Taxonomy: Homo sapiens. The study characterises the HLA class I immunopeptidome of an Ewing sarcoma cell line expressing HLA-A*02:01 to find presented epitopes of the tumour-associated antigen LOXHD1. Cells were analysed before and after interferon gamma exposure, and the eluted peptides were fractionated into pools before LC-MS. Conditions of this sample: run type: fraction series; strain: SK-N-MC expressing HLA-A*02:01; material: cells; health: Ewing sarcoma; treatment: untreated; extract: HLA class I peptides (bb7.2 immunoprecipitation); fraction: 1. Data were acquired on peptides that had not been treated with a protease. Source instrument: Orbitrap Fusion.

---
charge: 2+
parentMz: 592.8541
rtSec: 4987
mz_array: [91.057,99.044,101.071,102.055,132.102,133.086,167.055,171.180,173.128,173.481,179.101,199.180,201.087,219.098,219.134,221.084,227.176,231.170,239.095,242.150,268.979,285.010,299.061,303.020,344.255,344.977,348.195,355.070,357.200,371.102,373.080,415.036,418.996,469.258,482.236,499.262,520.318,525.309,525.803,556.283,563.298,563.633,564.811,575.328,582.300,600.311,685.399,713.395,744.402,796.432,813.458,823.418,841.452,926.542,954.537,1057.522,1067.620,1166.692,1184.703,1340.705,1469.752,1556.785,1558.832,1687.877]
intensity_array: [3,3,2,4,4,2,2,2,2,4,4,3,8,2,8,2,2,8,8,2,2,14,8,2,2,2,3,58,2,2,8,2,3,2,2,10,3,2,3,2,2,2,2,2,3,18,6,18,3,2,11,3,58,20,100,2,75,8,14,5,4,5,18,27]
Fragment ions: {"231.170": "y2 +LV", "344.255": "y3 +L", "499.262": "b4", "600.311": "b5 +T", "713.395": "b6 +I", "357.200": "b6^2", "841.452": "b7 +Q", "954.537": "b8 +L", "1067.620": "b9 +L", "482.236": "b4-NH3", "582.300": "b5-H2O", "348.195": "b6-H2O^2", "469.258": "b8-NH3^2", "525.309": "b9-H2O^2", "525.803": "b9-NH3^2", "685.399": "a6", "813.458": "a7", "926.542": "a8", "1184.703": "prec", "199.180": "internal LL-CO", "227.176": "internal LL", "242.150": "internal IQ", "101.071": "immonium Q"}
Leading candidate: RLNDTIQLLV
Match confidence: confident
Could also be: n/a
PTMs: none
Intensity explained: 60%
Source protein: E3 ubiquitin-protein ligase UHRF1 (UHRF1, Q96T88)
Residues: 64-73